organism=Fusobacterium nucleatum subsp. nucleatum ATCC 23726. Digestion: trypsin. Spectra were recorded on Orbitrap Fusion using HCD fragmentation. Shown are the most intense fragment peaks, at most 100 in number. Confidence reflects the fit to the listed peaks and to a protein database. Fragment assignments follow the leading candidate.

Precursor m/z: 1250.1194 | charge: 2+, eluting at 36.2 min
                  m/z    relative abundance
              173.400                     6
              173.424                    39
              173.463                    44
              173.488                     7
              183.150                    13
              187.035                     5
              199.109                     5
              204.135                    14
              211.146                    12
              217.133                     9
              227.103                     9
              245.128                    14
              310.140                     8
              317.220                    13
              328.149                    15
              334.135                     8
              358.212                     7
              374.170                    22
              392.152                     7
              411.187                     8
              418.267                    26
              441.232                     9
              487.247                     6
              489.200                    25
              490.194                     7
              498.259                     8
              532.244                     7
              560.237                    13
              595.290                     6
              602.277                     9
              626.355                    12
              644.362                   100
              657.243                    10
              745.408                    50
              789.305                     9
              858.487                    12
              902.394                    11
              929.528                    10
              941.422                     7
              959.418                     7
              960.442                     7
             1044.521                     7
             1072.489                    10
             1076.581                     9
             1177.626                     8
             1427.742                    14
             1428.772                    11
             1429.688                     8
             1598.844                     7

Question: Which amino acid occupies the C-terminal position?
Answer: Lysine (K)

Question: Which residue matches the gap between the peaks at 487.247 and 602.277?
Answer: Delta = 115.030; match: aspartate (D) (residue mass 115.027).

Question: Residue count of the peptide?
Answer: The peptide is 23 residues long.

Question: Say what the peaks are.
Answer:
183.150 a2
199.109 internal-TP
204.135 y2
211.146 b2
217.133 internal-PF-CO
227.103 internal-PE
245.128 internal-PF
310.140 internal-TPE-H2O
317.220 y3
328.149 internal-TPE
358.212 b3
374.170 internal-PFE
418.267 y4
441.232 internal-ITPE
487.247 b4
489.200 internal-PFED
498.259 internal-PETLG
560.237 internal-PFEDA
602.277 b5
626.355 y6-H2O
644.362 y6
745.408 y7
858.487 y8
902.394 b8
929.528 y9
959.418 b9
1072.489 b10
1076.581 y10
1177.626 y11
1427.742 y13

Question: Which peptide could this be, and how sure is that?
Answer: {"LPFEDANDGISYTFAITPETLGK": "99%"}

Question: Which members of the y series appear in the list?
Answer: y2, y3, y4, y6, y7, y8, y9, y10, y11 and y13.

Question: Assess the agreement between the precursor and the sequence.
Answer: The calculated value is m/z 1250.1181, and the resulting error is +1.0 ppm.

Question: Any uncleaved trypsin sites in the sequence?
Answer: No, none.